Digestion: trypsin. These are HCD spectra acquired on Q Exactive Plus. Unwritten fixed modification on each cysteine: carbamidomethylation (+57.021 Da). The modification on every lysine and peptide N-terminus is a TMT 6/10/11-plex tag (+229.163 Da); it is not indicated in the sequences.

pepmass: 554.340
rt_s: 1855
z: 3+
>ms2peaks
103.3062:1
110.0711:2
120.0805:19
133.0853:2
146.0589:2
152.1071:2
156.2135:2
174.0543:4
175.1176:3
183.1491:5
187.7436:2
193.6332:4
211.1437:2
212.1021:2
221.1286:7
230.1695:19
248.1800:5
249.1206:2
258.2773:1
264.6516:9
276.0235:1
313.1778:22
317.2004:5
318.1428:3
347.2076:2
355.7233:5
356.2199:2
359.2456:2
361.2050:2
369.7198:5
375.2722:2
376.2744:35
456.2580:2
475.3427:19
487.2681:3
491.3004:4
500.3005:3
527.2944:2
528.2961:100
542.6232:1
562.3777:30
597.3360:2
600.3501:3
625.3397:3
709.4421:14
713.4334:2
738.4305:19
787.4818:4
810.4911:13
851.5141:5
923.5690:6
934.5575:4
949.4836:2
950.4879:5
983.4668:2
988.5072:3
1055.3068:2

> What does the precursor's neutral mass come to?
Result 1659.998 Da; calc: (m/z − 1.00728) × 3.

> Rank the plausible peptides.
SPNPLLTFSVK (secure, 99%)

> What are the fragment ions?
376.2744: y1, 475.3427: y2, 562.3777: y3, 709.4421: y4, 810.4911: y5, 923.5690: y6, 317.2004: b1, 528.2961: b3, 625.3397: b4, 738.4305: b5, 851.5141: b6, 359.2456: y1-NH3, 934.5575: b7-H2O, 500.3005: a3, 183.1491: int. PL-CO, 211.1437: int. PL, 212.1021: int. PN, 221.1286: int. TF-CO, 249.1206: int. TF, 120.0805: immonium F, 230.1695: tag ion

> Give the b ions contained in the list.
b1, b3, b4, b5 and b6.